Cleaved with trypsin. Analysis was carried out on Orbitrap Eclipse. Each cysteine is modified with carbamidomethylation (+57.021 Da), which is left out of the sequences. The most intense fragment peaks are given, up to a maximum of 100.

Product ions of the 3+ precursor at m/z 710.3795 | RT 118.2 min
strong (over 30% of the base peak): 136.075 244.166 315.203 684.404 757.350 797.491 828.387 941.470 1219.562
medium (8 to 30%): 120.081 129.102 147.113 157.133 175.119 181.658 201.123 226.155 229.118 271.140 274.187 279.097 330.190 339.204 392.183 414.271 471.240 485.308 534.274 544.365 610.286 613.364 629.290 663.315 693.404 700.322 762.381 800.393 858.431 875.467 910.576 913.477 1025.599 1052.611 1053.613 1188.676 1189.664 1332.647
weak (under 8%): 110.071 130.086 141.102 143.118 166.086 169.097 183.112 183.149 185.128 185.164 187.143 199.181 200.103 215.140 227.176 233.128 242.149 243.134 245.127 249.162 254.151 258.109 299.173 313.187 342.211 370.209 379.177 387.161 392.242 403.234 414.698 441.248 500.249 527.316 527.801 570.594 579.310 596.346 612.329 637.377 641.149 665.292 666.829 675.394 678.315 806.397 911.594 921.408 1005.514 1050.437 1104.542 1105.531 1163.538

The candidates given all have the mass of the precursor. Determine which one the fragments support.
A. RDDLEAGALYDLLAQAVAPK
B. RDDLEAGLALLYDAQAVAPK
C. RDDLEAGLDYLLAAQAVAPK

A = RDDLEAGALYDLLAQAVAPK. b and y ion matches: 27 for A, 17 for B and 14 for C.

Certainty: secure, 99%
Matched peaks:
  129.102 y1-18
  130.086 y1-17
  136.075 Y immonium
  141.102 internal AP-28
  147.113 y1
  157.133 internal AL-28
  169.097 internal AP
  185.128 internal AL
  199.181 internal LL-28
  200.103 internal AQ
  201.123 internal DL-28
  215.140 internal LE-28
  226.155 y2-18
  227.176 internal LL
  229.118 internal DL
  242.149 internal GAL
  243.134 internal LE
  244.166 y2
  258.109 internal EAG
  271.140 internal AQA
  279.097 internal YD
  299.173 internal QAV
  313.187 internal LAQ
  315.203 y3
  339.204 internal AVAP
  370.209 internal AQAV
  379.177 b7^2
  387.161 b3
  392.183 internal LYD
  414.271 y4
  414.698 b8^2
  471.240 b9^2
  485.308 y5
  500.249 b4
  596.346 y6-17
  610.286 b11^2
  613.364 y6
  629.290 b5
  666.829 b12^2
  684.404 y7
  700.322 b6
  757.350 b7
  797.491 y8
  800.393 a8
  828.387 b8
  858.431 b16^2
  910.576 y9
  913.477 a9
  941.470 b9
  1025.599 y10
  1104.542 b10
  1188.676 y11
  1219.562 b11
  1332.647 b12